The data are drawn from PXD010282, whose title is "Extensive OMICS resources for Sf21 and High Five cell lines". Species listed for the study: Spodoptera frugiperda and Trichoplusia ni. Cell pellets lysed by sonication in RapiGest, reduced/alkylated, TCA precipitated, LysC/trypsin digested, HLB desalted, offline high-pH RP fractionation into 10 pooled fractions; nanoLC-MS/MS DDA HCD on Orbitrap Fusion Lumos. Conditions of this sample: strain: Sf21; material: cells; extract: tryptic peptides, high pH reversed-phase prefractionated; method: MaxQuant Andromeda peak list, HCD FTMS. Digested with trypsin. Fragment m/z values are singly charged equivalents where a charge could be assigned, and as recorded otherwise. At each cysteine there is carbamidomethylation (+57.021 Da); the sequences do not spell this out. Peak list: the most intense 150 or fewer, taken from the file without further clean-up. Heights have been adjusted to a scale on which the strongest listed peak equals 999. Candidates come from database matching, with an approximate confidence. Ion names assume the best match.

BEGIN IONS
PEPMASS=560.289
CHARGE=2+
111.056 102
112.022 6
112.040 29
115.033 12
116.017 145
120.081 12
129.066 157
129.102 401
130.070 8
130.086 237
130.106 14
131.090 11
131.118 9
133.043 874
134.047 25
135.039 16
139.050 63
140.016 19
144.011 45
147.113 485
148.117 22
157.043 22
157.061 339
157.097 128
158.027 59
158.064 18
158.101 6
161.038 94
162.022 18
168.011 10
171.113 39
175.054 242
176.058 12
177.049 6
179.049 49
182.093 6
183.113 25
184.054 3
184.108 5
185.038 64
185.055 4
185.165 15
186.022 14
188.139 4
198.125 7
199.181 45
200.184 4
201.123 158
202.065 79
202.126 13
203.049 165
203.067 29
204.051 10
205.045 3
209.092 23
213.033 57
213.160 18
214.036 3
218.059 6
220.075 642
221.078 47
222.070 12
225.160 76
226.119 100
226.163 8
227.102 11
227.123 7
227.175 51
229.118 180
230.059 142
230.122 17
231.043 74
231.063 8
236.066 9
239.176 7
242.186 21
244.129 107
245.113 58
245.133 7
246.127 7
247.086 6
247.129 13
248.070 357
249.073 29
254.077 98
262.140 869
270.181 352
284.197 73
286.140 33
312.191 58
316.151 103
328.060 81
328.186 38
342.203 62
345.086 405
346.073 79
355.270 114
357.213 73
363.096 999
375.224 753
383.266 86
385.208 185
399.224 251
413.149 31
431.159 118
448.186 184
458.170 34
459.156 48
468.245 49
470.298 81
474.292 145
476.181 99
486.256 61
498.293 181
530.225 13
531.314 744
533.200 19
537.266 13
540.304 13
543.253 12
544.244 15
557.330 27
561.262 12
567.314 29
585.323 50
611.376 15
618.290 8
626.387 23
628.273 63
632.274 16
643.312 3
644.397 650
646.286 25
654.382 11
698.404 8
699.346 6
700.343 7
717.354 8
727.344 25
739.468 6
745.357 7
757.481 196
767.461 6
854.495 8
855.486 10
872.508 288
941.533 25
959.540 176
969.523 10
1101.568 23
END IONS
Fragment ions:
m/z 129.10: y1-H2O
m/z 130.09: y1-NH3
m/z 130.11: y1-H2O isotope
m/z 131.09: y1-NH3 isotope
m/z 133.04: a1
m/z 134.05: a1 isotope
m/z 147.11: y1
m/z 148.12: y1 isotope
m/z 157.10: internal-GV
m/z 158.10: internal-GV isotope
m/z 171.11: internal-LG
m/z 185.06: internal-SD-H2O
m/z 185.17: internal-VL-CO
m/z 199.18: internal-IL-CO
m/z 200.18: internal-IL-CO isotope
m/z 201.12: internal-DI-CO
m/z 202.13: internal-DI-CO isotope
m/z 203.07: internal-SD
m/z 213.16: internal-VL
m/z 220.08: a2
m/z 221.08: a2 isotope
m/z 227.18: internal-IL
m/z 229.12: internal-DI
m/z 230.06: b2-H2O
m/z 230.12: internal-DI isotope
m/z 231.06: b2-H2O isotope
m/z 244.13: y2-H2O
m/z 245.11: y2-NH3
m/z 245.13: y2-H2O isotope
m/z 248.07: b2
m/z 249.07: b2 isotope
m/z 262.14: y2
m/z 270.18: internal-LGV
m/z 284.20: internal-ILG
m/z 316.15: internal-SDI
m/z 328.19: internal-VLD
m/z 342.20: internal-DIL
m/z 345.09: b3-H2O
m/z 357.21: y3-H2O
m/z 363.10: b3
m/z 375.22: y3
m/z 383.27: internal-ILGV
m/z 385.21: internal-GVLD
m/z 399.22: internal-DILG
m/z 448.19: a4
m/z 458.17: b4-H2O
m/z 474.29: y4
m/z 476.18: b4
m/z 531.31: y5
m/z 618.29: a6
m/z 626.39: y6-H2O
m/z 628.27: b6-H2O
m/z 644.40: y6
m/z 646.29: b6
m/z 727.34: b7-H2O
m/z 739.47: y7-H2O
m/z 745.36: b7
m/z 757.48: y7
m/z 854.50: y8-H2O
m/z 855.49: y8-NH3
m/z 872.51: y8
m/z 941.53: y9-H2O
m/z 959.54: y9
Likeliest peptide: CSDILGVLDK
ID confidence: 99%
Calculated mass: 1118.5642 Da
Bond coverage: 9 of 9
Stretches of unproven order: none